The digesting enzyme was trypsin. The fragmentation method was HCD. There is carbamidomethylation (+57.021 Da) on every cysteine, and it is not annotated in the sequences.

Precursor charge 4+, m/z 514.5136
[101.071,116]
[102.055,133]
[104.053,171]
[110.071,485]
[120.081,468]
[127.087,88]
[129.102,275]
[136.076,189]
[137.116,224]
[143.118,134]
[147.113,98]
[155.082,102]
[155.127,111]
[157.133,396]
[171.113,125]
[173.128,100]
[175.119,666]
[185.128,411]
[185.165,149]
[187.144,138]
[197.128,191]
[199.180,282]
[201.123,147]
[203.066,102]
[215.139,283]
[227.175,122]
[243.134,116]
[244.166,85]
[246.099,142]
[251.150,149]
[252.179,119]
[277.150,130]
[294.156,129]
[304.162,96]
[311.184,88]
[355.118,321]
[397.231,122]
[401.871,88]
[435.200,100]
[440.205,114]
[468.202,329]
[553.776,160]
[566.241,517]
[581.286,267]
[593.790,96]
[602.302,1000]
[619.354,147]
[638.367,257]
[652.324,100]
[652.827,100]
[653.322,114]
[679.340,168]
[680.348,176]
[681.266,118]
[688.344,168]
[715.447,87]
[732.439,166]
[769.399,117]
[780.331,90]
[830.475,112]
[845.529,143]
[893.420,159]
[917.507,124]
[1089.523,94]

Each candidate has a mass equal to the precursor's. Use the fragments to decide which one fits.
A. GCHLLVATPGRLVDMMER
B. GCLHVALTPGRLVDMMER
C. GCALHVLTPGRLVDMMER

Option A: GCHLLVATPGRLVDMMER. Matches among the b and y ions: 16 for A, 12 for B and 11 for C.

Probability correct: 99%
Peak identities: 102.055 immonium E, 104.053 immonium M, 110.071 immonium H, 127.087 internal PG-CO, 143.118 internal VA-CO, 155.082 internal PG, 171.113 internal VA, 175.119 y1, 199.180 internal LL-CO, 227.175 internal LL, 251.150 internal HL, 304.162 y2, 311.184 internal PGR, 355.118 b3, 401.871 y10+++, 435.200 y3, 440.205 a4, 468.202 b4, 553.776 y9++, 566.241 y4, 581.286 b5, 593.790 y10-NH3++, 602.302 y10++, 652.827 y11++, 679.340 y12-H2O++, 680.348 b6, 681.266 y5, 688.344 y12++, 780.331 y6, 893.420 y7, 1089.523 y9-NH3